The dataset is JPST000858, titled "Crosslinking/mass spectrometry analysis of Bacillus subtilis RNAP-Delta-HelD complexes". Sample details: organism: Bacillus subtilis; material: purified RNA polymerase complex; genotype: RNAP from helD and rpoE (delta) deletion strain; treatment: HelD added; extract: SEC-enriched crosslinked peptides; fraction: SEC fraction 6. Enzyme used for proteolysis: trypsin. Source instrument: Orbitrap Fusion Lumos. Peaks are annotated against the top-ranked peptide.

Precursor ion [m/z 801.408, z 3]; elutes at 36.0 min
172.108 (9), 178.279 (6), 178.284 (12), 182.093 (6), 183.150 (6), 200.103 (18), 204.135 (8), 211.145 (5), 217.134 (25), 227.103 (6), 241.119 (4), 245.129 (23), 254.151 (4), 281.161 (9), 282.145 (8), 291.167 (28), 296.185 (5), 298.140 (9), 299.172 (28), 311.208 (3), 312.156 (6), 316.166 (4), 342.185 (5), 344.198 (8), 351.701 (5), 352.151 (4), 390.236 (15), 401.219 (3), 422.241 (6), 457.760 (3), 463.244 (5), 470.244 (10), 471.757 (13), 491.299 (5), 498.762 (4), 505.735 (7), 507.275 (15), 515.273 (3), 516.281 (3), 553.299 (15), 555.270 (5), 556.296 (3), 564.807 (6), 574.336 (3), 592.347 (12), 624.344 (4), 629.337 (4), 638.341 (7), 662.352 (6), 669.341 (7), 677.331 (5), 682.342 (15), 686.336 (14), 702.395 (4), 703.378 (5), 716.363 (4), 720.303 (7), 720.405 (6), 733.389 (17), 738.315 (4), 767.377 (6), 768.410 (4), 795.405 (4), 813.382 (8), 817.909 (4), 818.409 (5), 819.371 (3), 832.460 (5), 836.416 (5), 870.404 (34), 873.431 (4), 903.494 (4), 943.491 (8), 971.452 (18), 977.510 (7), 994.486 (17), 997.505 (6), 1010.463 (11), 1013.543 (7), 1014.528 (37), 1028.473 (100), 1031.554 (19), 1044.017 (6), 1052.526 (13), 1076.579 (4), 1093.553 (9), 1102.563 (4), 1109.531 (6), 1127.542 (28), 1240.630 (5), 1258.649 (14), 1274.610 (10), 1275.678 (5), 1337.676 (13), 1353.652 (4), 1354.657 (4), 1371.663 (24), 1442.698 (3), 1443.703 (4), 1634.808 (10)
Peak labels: a2 at 172.108, b2-H2O at 182.093, int(PL-CO) at 183.150, b2 at 200.103, y2 at 204.135, int(PL) at 211.145, int(PE) at 227.103, b3-H2O at 281.161, b3-NH3 at 282.145, y3 at 291.167, int(PEA) at 298.140, b3 at 299.172, int(PLM) at 342.185, y4 at 390.236, int(PLMQ) at 470.244, b5-H2O at 491.299, y10-H2O++ at 505.735, y5 at 553.299, y11-H2O++ at 555.270, y13++ at 669.341, y6 at 682.342, b7 at 768.410, p-H2O+++ at 795.405, y7 at 813.382, y16++ at 817.909, y16++ isotope at 818.409, y8 at 870.404, y17-NH3++ at 873.431, y9 at 971.452, y10-H2O at 1010.463, y10 at 1028.473, y20-NH3++ at 1044.017, y20++ at 1052.526, y21-NH3++ at 1093.553, y11-H2O at 1109.531, y11 at 1127.542, y12 at 1240.630, b12-NH3 at 1258.649, b12 at 1275.678, y13 at 1337.676, y16 at 1634.808
First choice: QAVPLMQPEAPIVGTGMEYVSGK
Conf.: 99%
Calculated monoisotopic mass: 2401.2022 Da; Intensity explained: 54%; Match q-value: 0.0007; Precursor neutral mass: 2401.202 Da; Residues the ladder does not order: Q1-A2, P4-Q7, P8-A10, G22-K23